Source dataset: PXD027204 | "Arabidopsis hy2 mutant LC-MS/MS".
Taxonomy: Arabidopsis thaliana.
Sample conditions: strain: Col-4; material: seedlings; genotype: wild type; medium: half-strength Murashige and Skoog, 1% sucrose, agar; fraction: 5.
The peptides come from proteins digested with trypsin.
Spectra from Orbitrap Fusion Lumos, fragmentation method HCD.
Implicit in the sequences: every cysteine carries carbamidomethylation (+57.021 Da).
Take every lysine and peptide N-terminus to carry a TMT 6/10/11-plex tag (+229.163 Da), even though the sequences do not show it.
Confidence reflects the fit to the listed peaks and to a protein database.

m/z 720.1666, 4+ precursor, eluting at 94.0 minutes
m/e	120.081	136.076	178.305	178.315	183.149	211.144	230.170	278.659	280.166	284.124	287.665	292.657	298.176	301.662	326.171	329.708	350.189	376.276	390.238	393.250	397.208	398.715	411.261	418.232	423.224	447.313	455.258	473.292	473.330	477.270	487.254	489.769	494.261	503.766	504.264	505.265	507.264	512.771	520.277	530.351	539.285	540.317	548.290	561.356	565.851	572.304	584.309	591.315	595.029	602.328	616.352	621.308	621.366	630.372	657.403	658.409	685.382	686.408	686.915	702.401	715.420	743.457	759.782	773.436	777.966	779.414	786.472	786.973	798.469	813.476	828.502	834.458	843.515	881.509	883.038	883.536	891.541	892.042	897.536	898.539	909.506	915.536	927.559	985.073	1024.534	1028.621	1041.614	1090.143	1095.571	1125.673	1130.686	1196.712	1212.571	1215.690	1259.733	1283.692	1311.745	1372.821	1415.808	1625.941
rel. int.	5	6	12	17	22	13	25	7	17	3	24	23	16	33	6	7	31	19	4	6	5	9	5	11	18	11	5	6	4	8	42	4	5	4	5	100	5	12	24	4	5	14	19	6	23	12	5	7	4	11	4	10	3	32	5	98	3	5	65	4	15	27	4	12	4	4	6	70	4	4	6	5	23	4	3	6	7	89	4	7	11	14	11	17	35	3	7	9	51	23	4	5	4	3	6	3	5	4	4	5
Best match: GMSPPPLDAPLSIIEKDPNAK - 99%
Monoisotopic mass: 2876.6290 Da | Precursor error: +2.9 ppm | Intensity explained: 70% | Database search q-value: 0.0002 | Organism: Arabidopsis thaliana | Measured neutral mass: 2876.637 Da | Residues the ladder does not order: G1-M2
Matched peaks:
* 183.149 = internal PL-CO
* 211.144 = internal PL
* 230.170 = whole tag
* 280.166 = internal PLS-H2O
* 284.124 = internal DAP
* 298.176 = internal PLS
* 326.171 = internal PLD
* 329.708 = y4^2+
* 376.276 = y1
* 390.238 = a2
* 397.208 = internal PLDA
* 411.261 = internal PLSI
* 418.232 = b2
* 423.224 = internal PPLD
* 447.313 = y2
* 473.292 = internal KD
* 477.270 = a3
* 487.254 = b3-H2O
* 494.261 = internal PPLDA
* 505.265 = b3
* 520.277 = internal PPPLD
* 561.356 = y3
* 565.851 = y6^2+
* 584.309 = b4-H2O
* 591.315 = internal PPPLDA
* 595.029 = y12^3+
* 621.366 = y7-H2O^2+
* 630.372 = y7^2+
* 658.409 = y4
* 686.915 = y8^2+
* 715.420 = internal IEKD
* 743.457 = y9^2+
* 773.436 = y5
* 777.966 = y10-H2O^2+
* 786.973 = y10^2+
* 843.515 = y11^2+
* 881.509 = a7
* 883.038 = y12-H2O^2+
* 883.536 = y12-NH3^2+
* 892.042 = y12^2+
* 909.506 = b7
* 927.559 = y13^2+
* 985.073 = y14^2+
* 1024.534 = b8
* 1041.614 = y15^2+
* 1090.143 = y16^2+
* 1095.571 = b9
* 1130.686 = y6
* 1259.733 = y7
* 1372.821 = y8